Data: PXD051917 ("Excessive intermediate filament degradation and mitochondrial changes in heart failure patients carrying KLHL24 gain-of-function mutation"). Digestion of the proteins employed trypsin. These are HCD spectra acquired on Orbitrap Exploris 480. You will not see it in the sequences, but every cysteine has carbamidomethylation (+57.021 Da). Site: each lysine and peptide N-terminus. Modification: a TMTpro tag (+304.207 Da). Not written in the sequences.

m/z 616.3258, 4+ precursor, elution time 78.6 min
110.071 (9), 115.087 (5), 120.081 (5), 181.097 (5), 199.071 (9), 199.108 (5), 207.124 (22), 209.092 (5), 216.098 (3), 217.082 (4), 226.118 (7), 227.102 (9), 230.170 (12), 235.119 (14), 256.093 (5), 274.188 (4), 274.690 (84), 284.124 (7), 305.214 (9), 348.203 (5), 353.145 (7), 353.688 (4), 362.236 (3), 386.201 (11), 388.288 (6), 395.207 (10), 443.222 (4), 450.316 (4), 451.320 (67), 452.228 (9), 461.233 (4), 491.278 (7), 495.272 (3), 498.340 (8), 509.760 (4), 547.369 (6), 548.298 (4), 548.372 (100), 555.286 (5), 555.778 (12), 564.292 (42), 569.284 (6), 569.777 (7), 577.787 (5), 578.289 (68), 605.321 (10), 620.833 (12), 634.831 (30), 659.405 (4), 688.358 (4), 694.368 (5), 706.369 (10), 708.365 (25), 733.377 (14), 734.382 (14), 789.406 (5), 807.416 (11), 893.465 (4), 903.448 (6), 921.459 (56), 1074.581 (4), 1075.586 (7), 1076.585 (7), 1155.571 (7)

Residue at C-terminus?
That is lysine (K).

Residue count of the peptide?
Peptide length = 18 residues.

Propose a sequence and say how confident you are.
{"GEGGTTNPHIFPEGSEPK": "high, 99%"}

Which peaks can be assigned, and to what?
110.071 (imm. H); 120.081 (imm. F); 199.071 (internal SE-H2O); 199.108 (internal PE-CO); 207.124 (internal PH-CO); 209.092 (internal PE-H2O); 216.098 (internal TN); 217.082 (internal SE); 227.102 (internal PE); 235.119 (internal PH); 274.690 (y2²⁺); 284.124 (internal PEG); 305.214 (intact tag); 348.203 (internal PHI); 362.236 (b1); 451.320 (y1); 491.278 (b2); 495.272 (internal PHIF); 548.298 (b3); 548.372 (y2); 569.284 (b9-H2O²⁺); 569.777 (b9-NH3²⁺); 578.289 (b9²⁺); 605.321 (b4); 634.831 (b10²⁺); 659.405 (y3-H2O); 688.358 (b5-H2O); 706.369 (b5); 708.365 (b11²⁺); 789.406 (b6-H2O); 807.416 (b6); 893.465 (a7); 903.448 (b7-H2O); 921.459 (b7); 1155.571 (b9)

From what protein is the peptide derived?
Ubiquitin thioesterase OTUB1 (OTUB1, Q96FW1), residues 239 to 256.

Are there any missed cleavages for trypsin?
Zero.

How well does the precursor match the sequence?
Using the theoretical m/z of 616.3256, one obtains an error of +0.3 ppm.

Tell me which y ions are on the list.
y1 and y2.